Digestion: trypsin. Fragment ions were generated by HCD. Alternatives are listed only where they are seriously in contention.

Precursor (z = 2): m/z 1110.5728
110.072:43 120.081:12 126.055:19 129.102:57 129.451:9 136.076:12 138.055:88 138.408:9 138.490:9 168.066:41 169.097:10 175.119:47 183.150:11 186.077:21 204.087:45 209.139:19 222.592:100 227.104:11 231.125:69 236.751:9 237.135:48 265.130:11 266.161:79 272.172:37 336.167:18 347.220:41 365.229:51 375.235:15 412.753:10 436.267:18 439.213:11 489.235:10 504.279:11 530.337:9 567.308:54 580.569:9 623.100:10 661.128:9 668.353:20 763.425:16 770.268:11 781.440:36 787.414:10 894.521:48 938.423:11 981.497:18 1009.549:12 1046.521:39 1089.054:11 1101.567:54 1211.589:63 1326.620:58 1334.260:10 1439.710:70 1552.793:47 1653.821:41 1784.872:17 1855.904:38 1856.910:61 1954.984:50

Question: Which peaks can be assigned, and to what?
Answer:
175.12: y1 +R
375.24: y3 +SL
504.28: y4 +E
981.50: y8
1211.59: y10 +TE
1326.62: y11 +D
1439.71: y12 +L
1552.79: y13 +L
1653.82: y14 +T
1784.87: y15 +M
1855.90: y16 +A
1954.98: y17 +V
1046.52: y18^2 +H
266.16: b2 +KH
365.23: b3 +V
436.27: b4 +A
567.31: b5 +M
668.35: b6 +T
781.44: b7 +L
894.52: b8 +L
1009.55: b9 +D
347.22: b3-18
763.43: b7-18
1101.57: parent-18^2
209.14: int. HV-28
237.14: int. HV
439.21: int. HVAM
110.07: Imm-H
136.08: Imm-Y
1856.91: y16+i

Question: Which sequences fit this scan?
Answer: KHVAMTLLDTEQSYVESLR (99%)

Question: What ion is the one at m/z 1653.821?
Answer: The signal at m/z 1653.821 corresponds to y14, namely the last 14 residues (TLLDTEQSYVESLR), charge 1+.

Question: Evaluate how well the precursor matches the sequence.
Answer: The error is +2.4 ppm, given a calculated m/z of 1110.5701.

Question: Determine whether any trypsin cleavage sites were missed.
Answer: No cut occurred after K1, so the count is 1.

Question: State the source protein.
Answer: Rho guanine nucleotide exchange factor 17 (ARHGEF17, Q96PE2), residues 1068 to 1086.